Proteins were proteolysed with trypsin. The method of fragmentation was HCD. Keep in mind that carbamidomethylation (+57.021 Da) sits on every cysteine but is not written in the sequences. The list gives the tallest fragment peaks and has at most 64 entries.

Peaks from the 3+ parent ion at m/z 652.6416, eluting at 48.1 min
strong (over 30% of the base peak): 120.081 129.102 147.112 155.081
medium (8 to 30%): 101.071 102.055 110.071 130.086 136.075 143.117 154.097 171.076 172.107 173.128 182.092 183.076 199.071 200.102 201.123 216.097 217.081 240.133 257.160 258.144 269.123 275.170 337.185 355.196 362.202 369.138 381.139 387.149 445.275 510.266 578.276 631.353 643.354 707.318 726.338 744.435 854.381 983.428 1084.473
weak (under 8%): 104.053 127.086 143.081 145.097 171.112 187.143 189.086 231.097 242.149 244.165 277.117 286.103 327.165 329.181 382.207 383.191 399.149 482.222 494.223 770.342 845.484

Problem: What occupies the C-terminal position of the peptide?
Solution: Lysine, i.e. K.

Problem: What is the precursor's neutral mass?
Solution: First m/z − 1.00728, then × 3: 1954.903 Da.

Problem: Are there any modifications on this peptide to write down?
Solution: No reportable modification.

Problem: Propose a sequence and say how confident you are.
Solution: QASLQSEKTEFESESQK
Conf.: 90%

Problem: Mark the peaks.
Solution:
- 101.071: a1
- 102.055: E immonium
- 120.081: F immonium
- 129.102: y1-18
- 130.086: y1-17
- 147.112: y1
- 172.107: a2
- 173.128: int SL-28
- 182.092: b2-18
- 183.076: b2-17
- 189.086: int SE-28
- 199.071: int SE-18
- 200.102: b2
- 201.123: int SL
- 216.097: int QS
- 217.081: int SE
- 231.097: int TE
- 242.149: int LQ
- 257.160: y2-18
- 258.144: y2-17
- 269.123: b3-18
- 275.170: y2
- 277.117: int EF
- 329.181: int SLQ
- 362.202: y3
- 382.207: b4-18
- 383.191: b4-17
- 510.266: b5-18
- 578.276: y5
- 707.318: y6
- 726.338: b7-18
- 770.342: y13-17^2+
- 854.381: y7
- 983.428: y8
- 1084.473: y9

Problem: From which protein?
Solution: Melanoma inhibitory activity protein 2 (Mia2, Q91ZV0), residues 956 to 972.

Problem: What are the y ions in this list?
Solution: y1, y2, y3, y5, y6, y7, y8 and y9.

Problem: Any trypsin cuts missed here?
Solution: 1, namely after K8.

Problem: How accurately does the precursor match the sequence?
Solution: Theoretical m/z = 652.6446, thus error = -4.6 ppm.